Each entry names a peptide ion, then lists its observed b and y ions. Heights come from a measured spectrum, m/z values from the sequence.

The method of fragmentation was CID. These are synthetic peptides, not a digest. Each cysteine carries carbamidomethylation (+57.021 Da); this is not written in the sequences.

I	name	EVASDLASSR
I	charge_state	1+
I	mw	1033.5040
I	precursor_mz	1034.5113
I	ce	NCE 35
533.3042; 1.00 <y5> / 905.4687; 0.26 <y9> / 648.3311; 0.04 <y6> / 806.4003; 0.03 <y8> / 735.3632; 0.03 <y7> / 420.2201; 0.03 <y4> / 686.3356; 0.02 <b7> / 387.1874; 0.02 <b4>
615.2985; 0.02 <b6> / 349.1830; 0.02 <y3> / 502.2144; 0.01 <b5> / 773.3676; 0.01 <b8> / 300.1554; 0.01 <b3> / 860.3996; 0.01 <b9>
$$$$

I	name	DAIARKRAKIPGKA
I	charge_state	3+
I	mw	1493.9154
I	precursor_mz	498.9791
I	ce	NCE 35
406.2485; 1.00 <b7^2+> / 639.3937; 0.95 <b12^2+> / 562.3566; 0.81 <b10^2+> / 562.8724; 0.81 <y10^2+> / 484.8218; 0.58 <y9^2+> / 485.3082; 0.58 <y5> / 703.4412; 0.48 <b13^2+> / 372.2242; 0.27 <y4>
654.9330; 0.27 <y12^2+> / 655.3886; 0.27 <b6> / 527.2936; 0.26 <b5> / 610.8829; 0.22 <b11^2+> / 598.3909; 0.21 <y11^2+> / 187.0713; 0.21 <b2> / 811.4897; 0.20 <b7> / 505.8145; 0.17 <b9^2+>
684.4403; 0.15 <y7> / 613.4032; 0.15 <y6> / 420.7743; 0.14 <y8^2+> / 690.4515; 0.10 <y13^2+> / 218.1499; 0.09 <y2> / 371.1925; 0.06 <b4> / 300.1554; 0.04 <b3> / 275.1714; 0.04 <y3>
307.2052; 0.02 <y6^2+> / 328.1979; 0.02 <b6^2+> / 264.1505; 0.02 <b5^2+> / 243.1577; 0.02 <y5^2+> / 882.5268; 0.01 <b8>
$$$$

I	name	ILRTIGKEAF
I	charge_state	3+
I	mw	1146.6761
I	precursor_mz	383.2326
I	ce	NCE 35
517.8033; 1.00 <y9^2+> / 461.2613; 0.34 <y8^2+> / 551.2824; 0.20 <y5> / 491.8058; 0.07 <b9^2+> / 299.2078; 0.05 <b5^2+> / 166.0863; 0.04 <y1> / 484.3242; 0.04 <b4> / 227.1754; 0.04 <b2>
276.1448; 0.03 <y5^2+> / 456.2873; 0.02 <b8^2+> / 597.4083; 0.01 <b5> / 242.6657; 0.01 <b4^2+> / 332.6869; 0.01 <y6^2+> / 494.2609; 0.01 <y4> / 391.7660; 0.01 <b7^2+> / 664.3665; 0.01 <y6>
237.1234; 0.01 <y2> / 366.1660; 0.01 <y3> / 654.4297; 0.01 <b6> / 192.1419; 0.01 <b3^2+> / 383.2107; 0.01 <y7^2+> / 383.2765; 0.01 <b3> / 765.4141; 0.01 <y7> / 782.5247; 0.01 <b7>
247.6341; 0.01 <y4^2+> / 911.5673; 0.01 <b8>
$$$$

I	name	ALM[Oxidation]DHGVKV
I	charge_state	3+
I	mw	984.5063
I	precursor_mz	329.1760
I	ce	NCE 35
401.1998; 1.00 <y7^2+> / 457.7419; 0.32 <y8^2+> / 185.1284; 0.10 <b2> / 270.1686; 0.02 <y5^2+> / 292.6285; 0.02 <b5^2+> / 246.1812; 0.01 <y2> / 434.7209; 0.01 <b8^2+> / 539.3300; 0.01 <y5>
118.0863; 0.01 <y1> / 321.1392; 0.01 <b6^2+> / 345.2496; 0.01 <y3> / 447.1908; 0.01 <b4> / 654.3569; 0.01 <y6> / 332.1638; 0.01 <b3> / 740.3396; 0.01 <b7> / 584.2497; 0.01 <b5>
201.6392; 0.01 <y4^2+> / 641.2712; 0.01 <b6> / 173.1284; 0.01 <y3^2+>
$$$$